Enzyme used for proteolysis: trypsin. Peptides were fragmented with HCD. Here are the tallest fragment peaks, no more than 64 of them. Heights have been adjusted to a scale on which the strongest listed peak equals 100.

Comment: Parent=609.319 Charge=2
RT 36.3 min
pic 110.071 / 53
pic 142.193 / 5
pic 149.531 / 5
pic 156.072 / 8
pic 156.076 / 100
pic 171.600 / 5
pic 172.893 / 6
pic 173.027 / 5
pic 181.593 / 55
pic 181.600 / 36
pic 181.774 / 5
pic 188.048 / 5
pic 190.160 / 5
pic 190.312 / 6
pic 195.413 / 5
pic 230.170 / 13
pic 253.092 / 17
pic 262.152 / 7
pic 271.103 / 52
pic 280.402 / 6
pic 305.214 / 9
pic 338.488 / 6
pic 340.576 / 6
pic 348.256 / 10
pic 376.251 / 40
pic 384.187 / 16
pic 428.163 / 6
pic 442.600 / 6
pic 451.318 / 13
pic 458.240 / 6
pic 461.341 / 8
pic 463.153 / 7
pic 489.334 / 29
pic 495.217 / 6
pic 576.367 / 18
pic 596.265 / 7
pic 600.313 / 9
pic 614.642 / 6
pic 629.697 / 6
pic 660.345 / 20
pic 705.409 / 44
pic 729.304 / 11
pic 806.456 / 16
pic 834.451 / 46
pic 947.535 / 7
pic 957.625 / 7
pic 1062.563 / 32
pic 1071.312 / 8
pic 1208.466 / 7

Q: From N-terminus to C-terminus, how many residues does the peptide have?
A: Residues: 8.

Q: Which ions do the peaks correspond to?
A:
ion	m/z
H immonium	110.071
y1	156.076
y2-H2O	253.092
y2	271.103
tag ion	305.214
a1	348.256
b1	376.251
y3	384.187
a2	461.341
b2	489.334
y4-H2O	495.217
b3	576.367
precursor-H2O++	600.313
b4	705.409
y6	729.304
a5	806.456
b5	834.451
b6	947.535
b7	1062.563

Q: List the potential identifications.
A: [+304.2071]-AISEELDH
Conf.: firm